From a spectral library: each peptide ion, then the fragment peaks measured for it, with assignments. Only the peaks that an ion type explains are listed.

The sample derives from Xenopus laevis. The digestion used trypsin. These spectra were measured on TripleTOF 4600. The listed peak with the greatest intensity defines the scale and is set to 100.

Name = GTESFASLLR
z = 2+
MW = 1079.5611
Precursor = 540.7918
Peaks
270.108  9 "b3-H2O+"
488.322  30 "y4+"
504.219  6 "b5-H2O+"
559.362  100 "y5+"
706.429  53 "y6+"
793.470  82 "y7+"
904.490  7 "y8-H2O+"
922.504  35 "y8+"
ID confidence: very high, 99%

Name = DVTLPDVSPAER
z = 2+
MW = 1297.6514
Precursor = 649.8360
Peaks
215.105  14 "b2+"
298.142  38 "b3-H2O+"
316.155  17 "b3+"
411.228  15 "b4-H2O+"
435.726  9 "y8++"
455.222  6 "y4-NH3+"
559.287  14 "y5+"
658.355  23 "y6+"
773.392  8 "y7+"
853.399  3 "y8-NH3+"
870.439  100 "y8+"
983.524  3 "y9+"
1084.593  3 "y10+"
ID confidence: very high, 99%

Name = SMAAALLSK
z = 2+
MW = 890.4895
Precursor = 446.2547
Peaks
460.311  4 "y4+"
531.345  20 "y5+"
602.386  16 "y6+"
673.429  100 "y7+"
ID confidence: very high, 99%

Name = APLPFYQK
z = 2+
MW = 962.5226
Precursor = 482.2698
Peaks
217.134  4 "PF-CO internal"
245.129  9 "PF internal"
254.186  2 "a3+"
258.148  4 "y2-NH3+"
282.182  5 "b3+"
292.131  6 "YQ internal"
438.236  10 "y3+"
536.250  5 "PFYQ internal"
585.305  9 "y4+"
618.333  1 "PLPFY internal"
682.359  100 "y5+"
795.446  25 "y6+"
892.495  21 "y7+"
963.534  31 "parent+"
ID confidence: very high, 99%